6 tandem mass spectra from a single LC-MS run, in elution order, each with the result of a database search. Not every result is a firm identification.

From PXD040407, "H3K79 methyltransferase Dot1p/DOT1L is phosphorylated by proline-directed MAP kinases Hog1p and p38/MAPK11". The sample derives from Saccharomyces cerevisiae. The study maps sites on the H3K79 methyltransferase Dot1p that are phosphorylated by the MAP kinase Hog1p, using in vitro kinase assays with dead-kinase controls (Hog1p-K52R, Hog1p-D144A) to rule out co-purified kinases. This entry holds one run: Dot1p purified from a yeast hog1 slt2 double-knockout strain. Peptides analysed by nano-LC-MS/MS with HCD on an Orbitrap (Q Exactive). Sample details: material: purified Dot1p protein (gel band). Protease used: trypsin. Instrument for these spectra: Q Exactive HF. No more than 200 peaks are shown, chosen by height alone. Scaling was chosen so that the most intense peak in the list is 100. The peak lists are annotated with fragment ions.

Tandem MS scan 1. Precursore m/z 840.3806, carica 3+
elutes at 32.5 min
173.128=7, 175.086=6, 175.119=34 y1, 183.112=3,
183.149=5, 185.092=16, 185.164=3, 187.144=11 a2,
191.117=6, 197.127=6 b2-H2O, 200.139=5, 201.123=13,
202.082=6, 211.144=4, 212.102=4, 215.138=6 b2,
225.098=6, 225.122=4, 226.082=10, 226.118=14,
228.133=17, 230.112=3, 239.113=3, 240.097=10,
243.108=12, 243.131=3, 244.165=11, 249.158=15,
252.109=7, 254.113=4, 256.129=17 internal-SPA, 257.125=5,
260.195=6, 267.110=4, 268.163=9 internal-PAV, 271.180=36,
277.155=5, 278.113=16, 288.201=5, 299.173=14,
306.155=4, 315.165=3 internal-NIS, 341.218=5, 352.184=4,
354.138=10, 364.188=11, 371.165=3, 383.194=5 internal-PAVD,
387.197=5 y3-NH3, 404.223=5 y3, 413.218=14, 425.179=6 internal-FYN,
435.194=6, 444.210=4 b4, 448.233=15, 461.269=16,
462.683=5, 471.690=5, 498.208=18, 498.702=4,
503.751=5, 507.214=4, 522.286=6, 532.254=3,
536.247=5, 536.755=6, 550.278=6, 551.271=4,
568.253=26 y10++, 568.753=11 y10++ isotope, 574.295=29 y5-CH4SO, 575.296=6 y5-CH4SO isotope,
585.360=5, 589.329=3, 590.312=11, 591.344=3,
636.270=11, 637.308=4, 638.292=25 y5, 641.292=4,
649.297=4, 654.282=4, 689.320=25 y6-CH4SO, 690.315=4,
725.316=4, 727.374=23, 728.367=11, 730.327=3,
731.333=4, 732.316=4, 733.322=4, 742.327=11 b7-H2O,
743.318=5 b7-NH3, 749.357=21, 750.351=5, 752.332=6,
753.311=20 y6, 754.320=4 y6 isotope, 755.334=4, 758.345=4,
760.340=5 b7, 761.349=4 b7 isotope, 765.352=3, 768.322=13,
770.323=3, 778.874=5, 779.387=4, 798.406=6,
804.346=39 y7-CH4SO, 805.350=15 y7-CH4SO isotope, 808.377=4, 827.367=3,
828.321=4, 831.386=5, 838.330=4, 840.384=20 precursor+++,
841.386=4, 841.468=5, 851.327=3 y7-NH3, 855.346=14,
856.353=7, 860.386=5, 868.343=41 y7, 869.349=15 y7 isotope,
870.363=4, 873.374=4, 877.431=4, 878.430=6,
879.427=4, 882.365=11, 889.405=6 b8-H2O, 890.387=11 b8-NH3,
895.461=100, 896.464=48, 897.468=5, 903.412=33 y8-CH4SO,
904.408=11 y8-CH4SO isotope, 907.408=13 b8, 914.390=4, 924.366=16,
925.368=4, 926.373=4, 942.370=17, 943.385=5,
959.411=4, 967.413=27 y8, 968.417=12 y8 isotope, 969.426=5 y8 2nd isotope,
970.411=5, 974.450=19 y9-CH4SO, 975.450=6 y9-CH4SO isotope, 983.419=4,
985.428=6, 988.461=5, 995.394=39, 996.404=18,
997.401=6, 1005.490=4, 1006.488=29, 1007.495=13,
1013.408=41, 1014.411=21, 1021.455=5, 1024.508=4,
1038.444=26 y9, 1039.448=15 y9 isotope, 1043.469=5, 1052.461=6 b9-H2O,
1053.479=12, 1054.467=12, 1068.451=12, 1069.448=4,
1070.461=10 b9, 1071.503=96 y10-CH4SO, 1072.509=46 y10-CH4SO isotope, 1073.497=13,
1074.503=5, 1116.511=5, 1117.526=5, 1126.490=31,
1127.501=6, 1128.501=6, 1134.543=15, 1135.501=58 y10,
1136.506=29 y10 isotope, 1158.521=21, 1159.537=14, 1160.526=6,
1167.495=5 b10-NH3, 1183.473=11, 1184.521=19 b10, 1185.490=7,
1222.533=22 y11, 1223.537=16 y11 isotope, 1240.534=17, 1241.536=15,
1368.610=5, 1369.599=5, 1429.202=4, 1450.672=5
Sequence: LTNN[Deamidated]STQFYNISPAVDDSM[Oxidation]TQR
Reliability: 0.50
Next best: LTN[Deamidated]NSTQFYNISPAVDDSM[Oxidation]TQR 0.40; LTNNSTQ[Deamidated]FYNISPAVDDSM[Oxidation]TQR 0.10
Precursor neutral mass: 2518.120 Da

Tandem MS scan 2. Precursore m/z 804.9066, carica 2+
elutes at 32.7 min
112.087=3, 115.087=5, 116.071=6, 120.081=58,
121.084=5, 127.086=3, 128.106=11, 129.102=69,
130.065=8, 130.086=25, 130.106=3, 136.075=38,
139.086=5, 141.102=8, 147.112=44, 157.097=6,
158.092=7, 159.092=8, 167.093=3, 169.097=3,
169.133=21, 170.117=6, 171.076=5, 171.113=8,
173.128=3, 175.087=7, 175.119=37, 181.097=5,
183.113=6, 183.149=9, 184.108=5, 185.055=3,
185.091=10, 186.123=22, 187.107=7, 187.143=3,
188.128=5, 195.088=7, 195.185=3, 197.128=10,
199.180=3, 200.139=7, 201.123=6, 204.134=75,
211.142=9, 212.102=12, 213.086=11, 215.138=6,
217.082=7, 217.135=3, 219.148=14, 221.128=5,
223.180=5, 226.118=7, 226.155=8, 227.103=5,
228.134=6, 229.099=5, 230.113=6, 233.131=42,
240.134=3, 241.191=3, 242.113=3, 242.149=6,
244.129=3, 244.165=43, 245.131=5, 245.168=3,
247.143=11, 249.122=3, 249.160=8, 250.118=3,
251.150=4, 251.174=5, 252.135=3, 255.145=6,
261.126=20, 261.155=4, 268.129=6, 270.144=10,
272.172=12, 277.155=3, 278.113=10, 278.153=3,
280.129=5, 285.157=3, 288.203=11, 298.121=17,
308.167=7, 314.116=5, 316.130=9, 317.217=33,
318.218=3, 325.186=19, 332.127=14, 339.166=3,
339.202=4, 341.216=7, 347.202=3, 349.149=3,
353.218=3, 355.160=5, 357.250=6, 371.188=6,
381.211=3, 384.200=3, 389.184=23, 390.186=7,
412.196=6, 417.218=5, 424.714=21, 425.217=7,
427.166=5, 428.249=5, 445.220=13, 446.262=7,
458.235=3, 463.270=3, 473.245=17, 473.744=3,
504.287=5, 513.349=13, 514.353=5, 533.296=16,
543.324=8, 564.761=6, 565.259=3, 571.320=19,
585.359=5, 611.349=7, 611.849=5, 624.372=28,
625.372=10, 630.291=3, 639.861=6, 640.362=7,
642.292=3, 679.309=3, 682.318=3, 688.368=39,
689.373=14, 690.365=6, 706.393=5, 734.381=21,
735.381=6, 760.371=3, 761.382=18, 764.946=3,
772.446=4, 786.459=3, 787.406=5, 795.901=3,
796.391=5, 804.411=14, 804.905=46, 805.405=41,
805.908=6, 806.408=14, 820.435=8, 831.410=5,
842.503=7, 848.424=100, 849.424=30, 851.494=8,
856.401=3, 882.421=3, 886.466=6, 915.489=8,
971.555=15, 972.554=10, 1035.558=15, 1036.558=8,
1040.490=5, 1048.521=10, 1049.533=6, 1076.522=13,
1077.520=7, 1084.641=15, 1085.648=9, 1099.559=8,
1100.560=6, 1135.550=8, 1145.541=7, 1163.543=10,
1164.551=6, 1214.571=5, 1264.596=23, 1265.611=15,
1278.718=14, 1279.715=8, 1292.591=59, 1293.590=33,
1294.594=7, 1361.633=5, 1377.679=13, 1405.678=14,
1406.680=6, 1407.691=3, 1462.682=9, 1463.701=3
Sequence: unidentified
Precursor neutral mass: 1607.799 Da

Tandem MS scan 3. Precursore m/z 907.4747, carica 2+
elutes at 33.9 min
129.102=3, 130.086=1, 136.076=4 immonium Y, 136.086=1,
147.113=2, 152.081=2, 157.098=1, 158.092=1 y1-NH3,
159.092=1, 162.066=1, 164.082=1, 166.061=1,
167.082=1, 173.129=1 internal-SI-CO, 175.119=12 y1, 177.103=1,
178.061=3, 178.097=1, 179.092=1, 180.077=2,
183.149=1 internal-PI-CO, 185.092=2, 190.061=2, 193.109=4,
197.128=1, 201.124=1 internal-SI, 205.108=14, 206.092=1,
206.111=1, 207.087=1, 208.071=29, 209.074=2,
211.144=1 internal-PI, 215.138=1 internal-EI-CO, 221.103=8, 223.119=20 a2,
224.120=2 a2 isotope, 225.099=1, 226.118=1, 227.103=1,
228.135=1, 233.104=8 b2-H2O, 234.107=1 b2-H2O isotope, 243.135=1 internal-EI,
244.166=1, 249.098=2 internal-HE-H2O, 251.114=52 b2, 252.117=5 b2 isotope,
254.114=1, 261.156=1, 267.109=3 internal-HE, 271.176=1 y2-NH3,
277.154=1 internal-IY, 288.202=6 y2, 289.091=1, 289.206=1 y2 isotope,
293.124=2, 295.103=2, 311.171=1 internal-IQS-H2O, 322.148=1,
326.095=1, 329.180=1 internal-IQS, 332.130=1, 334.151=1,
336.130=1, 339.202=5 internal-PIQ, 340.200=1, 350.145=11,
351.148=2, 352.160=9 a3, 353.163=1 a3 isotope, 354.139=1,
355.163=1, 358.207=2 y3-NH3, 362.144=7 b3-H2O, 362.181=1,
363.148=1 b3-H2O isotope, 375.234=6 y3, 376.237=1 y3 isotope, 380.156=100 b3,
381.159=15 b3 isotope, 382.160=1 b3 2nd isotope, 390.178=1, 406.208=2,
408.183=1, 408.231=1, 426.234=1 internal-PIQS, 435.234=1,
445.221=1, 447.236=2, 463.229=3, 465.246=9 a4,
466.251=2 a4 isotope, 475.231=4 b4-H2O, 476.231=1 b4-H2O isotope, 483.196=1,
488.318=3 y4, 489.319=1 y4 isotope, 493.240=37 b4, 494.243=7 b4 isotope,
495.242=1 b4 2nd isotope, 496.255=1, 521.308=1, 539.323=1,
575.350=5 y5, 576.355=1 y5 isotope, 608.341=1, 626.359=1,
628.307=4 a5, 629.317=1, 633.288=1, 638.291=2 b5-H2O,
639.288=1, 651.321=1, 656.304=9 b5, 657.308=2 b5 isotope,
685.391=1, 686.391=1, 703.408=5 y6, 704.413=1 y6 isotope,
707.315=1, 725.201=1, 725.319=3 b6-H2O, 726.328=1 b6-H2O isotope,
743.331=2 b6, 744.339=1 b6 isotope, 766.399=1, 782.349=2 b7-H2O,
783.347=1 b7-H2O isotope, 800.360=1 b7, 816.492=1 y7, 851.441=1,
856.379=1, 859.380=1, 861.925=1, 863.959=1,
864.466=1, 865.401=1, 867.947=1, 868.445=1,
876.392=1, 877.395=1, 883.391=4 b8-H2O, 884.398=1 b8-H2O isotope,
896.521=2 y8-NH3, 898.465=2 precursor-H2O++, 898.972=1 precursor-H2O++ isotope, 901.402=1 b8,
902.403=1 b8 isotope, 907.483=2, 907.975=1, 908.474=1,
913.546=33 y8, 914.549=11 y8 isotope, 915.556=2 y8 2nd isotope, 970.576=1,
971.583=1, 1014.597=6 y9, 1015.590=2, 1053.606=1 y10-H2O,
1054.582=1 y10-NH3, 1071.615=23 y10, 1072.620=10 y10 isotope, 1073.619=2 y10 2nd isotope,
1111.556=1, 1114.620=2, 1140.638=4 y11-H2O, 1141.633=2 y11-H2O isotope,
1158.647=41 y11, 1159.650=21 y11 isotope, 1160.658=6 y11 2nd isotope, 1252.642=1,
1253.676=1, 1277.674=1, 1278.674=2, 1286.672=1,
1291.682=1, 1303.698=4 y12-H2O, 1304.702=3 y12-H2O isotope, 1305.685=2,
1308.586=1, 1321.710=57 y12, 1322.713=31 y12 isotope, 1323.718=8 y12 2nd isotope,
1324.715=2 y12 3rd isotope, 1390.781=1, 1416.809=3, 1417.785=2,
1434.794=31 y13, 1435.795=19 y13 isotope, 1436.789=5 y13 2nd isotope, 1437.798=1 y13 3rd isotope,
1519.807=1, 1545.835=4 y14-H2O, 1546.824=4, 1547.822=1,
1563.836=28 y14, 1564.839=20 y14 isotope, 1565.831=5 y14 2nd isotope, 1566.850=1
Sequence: [Delta:H(2)C(2)]-SHEIYSGTPIQSISLR
Reliability: 0.90
Calculated monoisotopic mass: 1812.9370 Da
Mass error: -1.2 ppm
Precursor neutral mass: 1812.935 Da

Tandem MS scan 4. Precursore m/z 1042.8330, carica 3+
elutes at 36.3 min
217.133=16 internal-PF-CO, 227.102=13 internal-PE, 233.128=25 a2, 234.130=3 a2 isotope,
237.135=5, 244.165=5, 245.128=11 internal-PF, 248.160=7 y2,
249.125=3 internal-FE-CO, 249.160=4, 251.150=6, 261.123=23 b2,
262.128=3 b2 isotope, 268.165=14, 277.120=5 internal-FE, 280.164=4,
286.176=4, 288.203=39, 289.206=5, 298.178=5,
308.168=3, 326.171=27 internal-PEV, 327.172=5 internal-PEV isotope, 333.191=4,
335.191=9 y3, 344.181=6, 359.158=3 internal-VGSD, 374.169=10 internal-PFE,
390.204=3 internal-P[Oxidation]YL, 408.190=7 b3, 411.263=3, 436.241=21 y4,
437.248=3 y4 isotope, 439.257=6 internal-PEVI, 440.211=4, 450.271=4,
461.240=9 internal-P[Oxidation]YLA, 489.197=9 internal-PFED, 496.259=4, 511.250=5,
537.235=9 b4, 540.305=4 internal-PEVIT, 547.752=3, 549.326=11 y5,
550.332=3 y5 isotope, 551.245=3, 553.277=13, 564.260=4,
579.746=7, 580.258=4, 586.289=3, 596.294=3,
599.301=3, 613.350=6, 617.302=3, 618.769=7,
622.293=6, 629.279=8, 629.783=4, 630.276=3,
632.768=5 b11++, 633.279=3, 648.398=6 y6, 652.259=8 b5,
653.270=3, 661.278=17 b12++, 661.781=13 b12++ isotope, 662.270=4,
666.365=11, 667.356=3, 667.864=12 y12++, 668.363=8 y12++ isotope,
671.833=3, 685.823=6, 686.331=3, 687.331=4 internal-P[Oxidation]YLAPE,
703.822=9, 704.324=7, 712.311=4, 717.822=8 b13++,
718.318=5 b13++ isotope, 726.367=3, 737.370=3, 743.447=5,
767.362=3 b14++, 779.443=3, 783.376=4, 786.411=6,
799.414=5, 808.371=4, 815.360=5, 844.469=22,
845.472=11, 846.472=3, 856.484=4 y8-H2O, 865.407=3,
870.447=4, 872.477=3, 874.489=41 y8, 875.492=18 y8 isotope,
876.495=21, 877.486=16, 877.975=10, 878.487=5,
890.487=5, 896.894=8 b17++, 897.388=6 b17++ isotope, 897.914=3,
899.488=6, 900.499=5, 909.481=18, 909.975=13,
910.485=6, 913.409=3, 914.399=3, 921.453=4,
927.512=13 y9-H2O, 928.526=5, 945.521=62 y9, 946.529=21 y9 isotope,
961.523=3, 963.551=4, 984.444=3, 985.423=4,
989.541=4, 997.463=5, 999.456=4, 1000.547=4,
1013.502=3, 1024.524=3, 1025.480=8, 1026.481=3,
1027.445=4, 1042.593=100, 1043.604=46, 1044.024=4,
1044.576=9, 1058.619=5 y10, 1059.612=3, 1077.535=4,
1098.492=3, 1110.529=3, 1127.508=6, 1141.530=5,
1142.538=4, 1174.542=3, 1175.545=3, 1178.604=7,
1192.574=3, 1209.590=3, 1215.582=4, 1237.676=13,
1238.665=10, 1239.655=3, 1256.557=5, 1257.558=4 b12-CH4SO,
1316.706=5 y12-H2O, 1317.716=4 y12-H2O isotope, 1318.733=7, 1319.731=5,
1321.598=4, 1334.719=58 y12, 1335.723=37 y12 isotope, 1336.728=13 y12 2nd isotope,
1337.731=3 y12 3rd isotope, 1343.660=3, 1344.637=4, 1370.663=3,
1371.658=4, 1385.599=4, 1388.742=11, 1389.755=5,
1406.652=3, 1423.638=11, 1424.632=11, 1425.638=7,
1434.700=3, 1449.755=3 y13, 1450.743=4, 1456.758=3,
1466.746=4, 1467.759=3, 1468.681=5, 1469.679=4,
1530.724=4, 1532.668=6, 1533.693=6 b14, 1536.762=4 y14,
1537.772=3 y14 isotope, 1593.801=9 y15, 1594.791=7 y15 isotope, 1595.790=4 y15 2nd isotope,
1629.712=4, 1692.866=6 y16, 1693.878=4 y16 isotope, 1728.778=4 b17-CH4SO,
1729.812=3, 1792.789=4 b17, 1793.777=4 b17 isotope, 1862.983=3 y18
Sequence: YPFEDGVTM[Oxidation]AHGIVGSDP[Oxidation]YLAPEVITSTK
Reliability: 0.65
Precursor neutral mass: 3125.477 Da

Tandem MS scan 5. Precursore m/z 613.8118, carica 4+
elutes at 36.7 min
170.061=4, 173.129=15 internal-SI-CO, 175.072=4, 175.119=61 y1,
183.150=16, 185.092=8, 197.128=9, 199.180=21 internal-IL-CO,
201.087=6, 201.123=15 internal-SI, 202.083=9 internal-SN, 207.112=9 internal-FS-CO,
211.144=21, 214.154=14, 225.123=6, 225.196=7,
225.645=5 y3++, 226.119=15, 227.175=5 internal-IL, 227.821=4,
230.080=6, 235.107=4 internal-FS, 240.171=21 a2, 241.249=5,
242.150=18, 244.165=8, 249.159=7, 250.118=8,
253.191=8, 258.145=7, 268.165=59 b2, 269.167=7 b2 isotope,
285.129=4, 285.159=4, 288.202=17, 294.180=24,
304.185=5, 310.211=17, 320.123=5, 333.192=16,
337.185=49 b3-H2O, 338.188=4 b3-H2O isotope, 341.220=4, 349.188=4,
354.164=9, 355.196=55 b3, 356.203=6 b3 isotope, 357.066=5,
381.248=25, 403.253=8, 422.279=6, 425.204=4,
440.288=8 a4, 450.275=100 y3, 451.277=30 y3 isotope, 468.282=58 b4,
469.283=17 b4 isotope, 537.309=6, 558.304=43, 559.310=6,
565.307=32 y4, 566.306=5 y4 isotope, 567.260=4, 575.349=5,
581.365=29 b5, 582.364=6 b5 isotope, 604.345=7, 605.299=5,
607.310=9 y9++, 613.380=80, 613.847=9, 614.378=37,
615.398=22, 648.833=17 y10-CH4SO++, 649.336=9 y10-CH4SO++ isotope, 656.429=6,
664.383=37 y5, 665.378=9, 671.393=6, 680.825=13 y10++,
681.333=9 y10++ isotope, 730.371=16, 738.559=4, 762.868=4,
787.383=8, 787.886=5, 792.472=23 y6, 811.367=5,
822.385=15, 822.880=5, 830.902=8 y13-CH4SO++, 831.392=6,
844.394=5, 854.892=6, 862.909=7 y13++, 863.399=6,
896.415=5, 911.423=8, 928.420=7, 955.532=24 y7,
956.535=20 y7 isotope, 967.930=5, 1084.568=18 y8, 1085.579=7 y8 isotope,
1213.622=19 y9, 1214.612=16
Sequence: [Delta:H(2)C(2)]-LQSILFSNYM[Oxidation]EEYKVDFKR
Reliability: 0.85
Calculated monoisotopic mass: 2451.2144 Da
Mass error: +1.5 ppm
Precursor neutral mass: 2451.218 Da

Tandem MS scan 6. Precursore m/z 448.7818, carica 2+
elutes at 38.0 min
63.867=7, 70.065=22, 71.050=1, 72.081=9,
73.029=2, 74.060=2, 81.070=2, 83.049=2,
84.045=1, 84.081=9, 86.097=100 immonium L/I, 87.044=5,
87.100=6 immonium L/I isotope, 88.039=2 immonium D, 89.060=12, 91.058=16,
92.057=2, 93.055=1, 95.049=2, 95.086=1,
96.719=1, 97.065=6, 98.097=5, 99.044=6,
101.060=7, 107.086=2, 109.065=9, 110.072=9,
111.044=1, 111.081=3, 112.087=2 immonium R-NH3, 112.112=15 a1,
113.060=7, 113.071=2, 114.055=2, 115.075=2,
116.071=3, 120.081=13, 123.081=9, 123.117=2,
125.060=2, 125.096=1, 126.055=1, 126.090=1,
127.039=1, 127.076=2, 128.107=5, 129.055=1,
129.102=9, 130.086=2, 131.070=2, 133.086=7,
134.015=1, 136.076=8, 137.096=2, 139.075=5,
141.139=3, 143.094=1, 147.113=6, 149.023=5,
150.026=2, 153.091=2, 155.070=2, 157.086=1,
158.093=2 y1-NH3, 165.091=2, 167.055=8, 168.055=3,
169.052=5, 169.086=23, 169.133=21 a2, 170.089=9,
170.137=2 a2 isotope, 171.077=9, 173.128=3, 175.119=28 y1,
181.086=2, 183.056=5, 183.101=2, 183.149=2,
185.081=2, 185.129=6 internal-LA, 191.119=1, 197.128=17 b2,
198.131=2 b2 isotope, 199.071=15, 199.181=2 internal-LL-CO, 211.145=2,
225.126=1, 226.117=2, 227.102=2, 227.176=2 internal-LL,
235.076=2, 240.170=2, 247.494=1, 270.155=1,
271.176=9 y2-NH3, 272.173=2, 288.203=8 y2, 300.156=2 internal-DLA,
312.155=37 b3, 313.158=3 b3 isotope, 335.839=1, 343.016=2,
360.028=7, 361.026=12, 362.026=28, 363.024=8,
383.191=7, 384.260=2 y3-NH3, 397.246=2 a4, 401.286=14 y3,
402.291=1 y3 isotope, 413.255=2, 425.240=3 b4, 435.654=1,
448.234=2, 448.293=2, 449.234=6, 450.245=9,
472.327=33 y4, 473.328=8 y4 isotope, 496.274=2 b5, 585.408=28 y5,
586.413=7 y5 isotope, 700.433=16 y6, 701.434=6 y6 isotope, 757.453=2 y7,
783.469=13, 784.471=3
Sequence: [Delta:H(2)C(2)]-LGDLALLR
Reliability: 0.85
Calculated monoisotopic mass: 895.5491 Da
Mass error: -0.1 ppm
Precursor neutral mass: 895.549 Da